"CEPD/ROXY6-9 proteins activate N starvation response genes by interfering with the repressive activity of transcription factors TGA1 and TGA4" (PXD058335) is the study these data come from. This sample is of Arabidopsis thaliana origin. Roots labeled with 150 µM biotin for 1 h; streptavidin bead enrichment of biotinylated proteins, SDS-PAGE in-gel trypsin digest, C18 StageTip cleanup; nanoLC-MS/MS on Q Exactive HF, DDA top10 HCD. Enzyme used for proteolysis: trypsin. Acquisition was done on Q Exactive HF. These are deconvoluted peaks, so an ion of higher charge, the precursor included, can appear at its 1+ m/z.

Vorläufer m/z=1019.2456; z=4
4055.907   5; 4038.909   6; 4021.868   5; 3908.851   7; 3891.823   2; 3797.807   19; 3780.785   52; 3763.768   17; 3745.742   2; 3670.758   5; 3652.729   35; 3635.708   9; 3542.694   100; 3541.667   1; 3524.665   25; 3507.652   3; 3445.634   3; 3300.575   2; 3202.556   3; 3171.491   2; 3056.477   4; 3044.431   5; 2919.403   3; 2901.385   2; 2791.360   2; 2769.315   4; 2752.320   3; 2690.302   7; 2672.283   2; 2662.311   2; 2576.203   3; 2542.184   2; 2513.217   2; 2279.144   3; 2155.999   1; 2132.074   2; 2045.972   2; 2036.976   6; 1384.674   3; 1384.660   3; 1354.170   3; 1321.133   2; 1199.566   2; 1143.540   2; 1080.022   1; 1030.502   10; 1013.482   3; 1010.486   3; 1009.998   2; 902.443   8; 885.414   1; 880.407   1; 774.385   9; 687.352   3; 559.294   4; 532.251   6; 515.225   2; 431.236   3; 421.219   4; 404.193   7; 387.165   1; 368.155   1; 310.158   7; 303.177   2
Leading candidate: FQQQPNQFHQQQQQFLHQQQLK[+226.0776]QQSQQQQR
How sure: highly likely, 90%
Other possibilities: -
PTMs: biotinylation on K22
Error: -1.0 ppm
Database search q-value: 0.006
Order not fixed by the main ion series: F1-Q3, N6-F8, H9-Q10, H17-L21, Q29-R30
Fragment ions: y2 = 303.177, b3-NH3 = 387.165, b3 = 404.193, y3 = 431.236, b4-NH3 = 515.225, b4 = 532.251, y4 = 559.294, y5 = 687.352, y6 = 774.385, y7-NH3 = 885.414, y7 = 902.443, y14 2+ = 1009.998, y8-NH3 = 1013.482, y8 = 1030.502, y9 = 1384.674, y15 = 2132.074, y16 = 2279.144, a21 = 2662.311, b21-H2O = 2672.283, b21 = 2690.302, y20 = 2791.360, y22 = 3056.477, b24 = 3300.575, y25 = 3445.634, y26 = 3542.694, y27 = 3670.758, y29-H2O = 3908.851